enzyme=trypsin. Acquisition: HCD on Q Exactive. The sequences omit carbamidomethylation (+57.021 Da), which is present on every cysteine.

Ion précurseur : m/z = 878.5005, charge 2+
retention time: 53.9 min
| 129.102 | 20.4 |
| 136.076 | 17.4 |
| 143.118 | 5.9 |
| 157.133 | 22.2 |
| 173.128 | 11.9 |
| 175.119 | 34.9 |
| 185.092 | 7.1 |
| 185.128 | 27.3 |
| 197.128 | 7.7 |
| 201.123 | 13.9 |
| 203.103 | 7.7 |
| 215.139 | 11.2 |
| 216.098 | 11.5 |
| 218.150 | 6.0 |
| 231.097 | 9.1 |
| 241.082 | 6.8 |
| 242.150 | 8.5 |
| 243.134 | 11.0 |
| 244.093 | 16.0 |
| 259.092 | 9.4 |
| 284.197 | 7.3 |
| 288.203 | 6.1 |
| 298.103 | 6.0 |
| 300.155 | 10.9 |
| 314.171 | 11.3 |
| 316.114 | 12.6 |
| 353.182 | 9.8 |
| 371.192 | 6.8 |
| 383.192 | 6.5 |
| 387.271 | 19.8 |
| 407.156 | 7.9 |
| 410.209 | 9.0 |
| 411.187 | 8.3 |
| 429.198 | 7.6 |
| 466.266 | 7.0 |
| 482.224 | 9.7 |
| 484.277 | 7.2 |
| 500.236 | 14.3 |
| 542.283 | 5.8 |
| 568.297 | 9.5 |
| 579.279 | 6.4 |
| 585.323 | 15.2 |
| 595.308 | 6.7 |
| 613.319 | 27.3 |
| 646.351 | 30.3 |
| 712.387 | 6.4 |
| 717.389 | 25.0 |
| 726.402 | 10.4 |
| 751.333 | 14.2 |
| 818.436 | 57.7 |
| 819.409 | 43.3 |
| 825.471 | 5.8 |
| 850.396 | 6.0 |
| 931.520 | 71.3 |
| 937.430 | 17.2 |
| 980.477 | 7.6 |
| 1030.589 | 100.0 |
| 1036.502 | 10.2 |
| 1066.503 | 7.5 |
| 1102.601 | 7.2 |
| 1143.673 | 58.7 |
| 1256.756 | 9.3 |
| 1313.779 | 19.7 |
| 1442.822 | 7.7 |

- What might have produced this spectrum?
    ALEEGLIVITAGSDVLR 99%

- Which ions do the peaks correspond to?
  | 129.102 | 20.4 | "?"
| 136.076 | 17.4 | "?"
| 143.118 | 5.9 | "?"
| 157.133 | 22.2 | "a2"
| 173.128 | 11.9 | "?"
| 175.119 | 34.9 | "y1"
| 185.092 | 7.1 | "?"
| 185.128 | 27.3 | "b2"
| 197.128 | 7.7 | "internal IT-H2O"
| 201.123 | 13.9 | "?"
| 203.103 | 7.7 | "?"
| 215.139 | 11.2 | "internal IT"
| 216.098 | 11.5 | "internal AGS"
| 218.150 | 6.0 | "?"
| 231.097 | 9.1 | "internal EE-CO"
| 241.082 | 6.8 | "internal EE-H2O"
| 242.150 | 8.5 | "?"
| 243.134 | 11.0 | "internal LE"
| 244.093 | 16.0 | "?"
| 259.092 | 9.4 | "internal EE"
| 284.197 | 7.3 | "internal GLI"
| 288.203 | 6.1 | "y2"
| 298.103 | 6.0 | "internal EEG-H2O"
| 300.155 | 10.9 | "internal EGL"
| 314.171 | 11.3 | "b3"
| 316.114 | 12.6 | "internal EEG"
| 353.182 | 9.8 | "?"
| 371.192 | 6.8 | "?"
| 383.192 | 6.5 | "?"
| 387.271 | 19.8 | "y3"
| 407.156 | 7.9 | "?"
| 410.209 | 9.0 | "?"
| 411.187 | 8.3 | "?"
| 429.198 | 7.6 | "internal LEEG"
| 466.266 | 7.0 | "y9^2+"
| 482.224 | 9.7 | "b5-H2O"
| 484.277 | 7.2 | "?"
| 500.236 | 14.3 | "b5"
| 542.283 | 5.8 | "?"
| 568.297 | 9.5 | "?"
| 579.279 | 6.4 | "?"
| 585.323 | 15.2 | "a6"
| 595.308 | 6.7 | "b6-H2O"
| 613.319 | 27.3 | "b6"
| 646.351 | 30.3 | "y6"
| 712.387 | 6.4 | "?"
| 717.389 | 25.0 | "y7"
| 726.402 | 10.4 | "b7"
| 751.333 | 14.2 | "?"
| 818.436 | 57.7 | "y8"
| 819.409 | 43.3 | "?"
| 825.471 | 5.8 | "b8"
| 850.396 | 6.0 | "?"
| 931.520 | 71.3 | "y9"
| 937.430 | 17.2 | "?"
| 980.477 | 7.6 | "?"
| 1030.589 | 100.0 | "y10"
| 1036.502 | 10.2 | "?"
| 1066.503 | 7.5 | "?"
| 1102.601 | 7.2 | "?"
| 1143.673 | 58.7 | "y11"
| 1256.756 | 9.3 | "y12"
| 1313.779 | 19.7 | "y13"
| 1442.822 | 7.7 | "y14"